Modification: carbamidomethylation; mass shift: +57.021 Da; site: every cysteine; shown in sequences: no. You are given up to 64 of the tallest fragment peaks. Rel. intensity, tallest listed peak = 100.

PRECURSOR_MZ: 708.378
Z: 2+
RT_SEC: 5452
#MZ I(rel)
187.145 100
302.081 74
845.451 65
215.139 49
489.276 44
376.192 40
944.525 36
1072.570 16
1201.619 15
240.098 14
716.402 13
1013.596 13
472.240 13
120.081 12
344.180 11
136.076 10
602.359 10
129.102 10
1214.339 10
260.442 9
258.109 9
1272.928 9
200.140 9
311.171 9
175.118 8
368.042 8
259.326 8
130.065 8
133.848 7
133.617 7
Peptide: TLEQVENLLSNR [99%]
PTMs: none
Matched intensity: 63%
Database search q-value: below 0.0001
Source protein: tRNA(Ile)-lysidine synthase (tilS, A0A3Q8C8U9)
Taxon: Liquorilactobacillus hordei
Observed mass: 1414.741 Da
Residues the ladder does not order: T1-L2, S10-N11
Fragment ions: 187.145 (a2) | 845.451 (y7) | 215.139 (b2) | 489.276 (y4) | 376.192 (y3) | 1072.570 (y9) | 1201.619 (y10) | 240.098 (int EQ-H2O) | 716.402 (y6) | 472.240 (b4) | 344.180 (b3) | 602.359 (y5) | 258.109 (int EQ) | 175.118 (y1)

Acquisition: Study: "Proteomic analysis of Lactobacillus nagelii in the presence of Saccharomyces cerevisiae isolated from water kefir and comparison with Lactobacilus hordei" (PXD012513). Conditions of this sample: organism: Liquorilactobacillus hordei; strain: TMW 1.1822; material: whole culture cells; treatment: none (single culture); time: 10 hour; medium: water kefir medium. The proteins underwent trypsin digestion. Fragmentation by HCD; spectra measured on Q Exactive HF.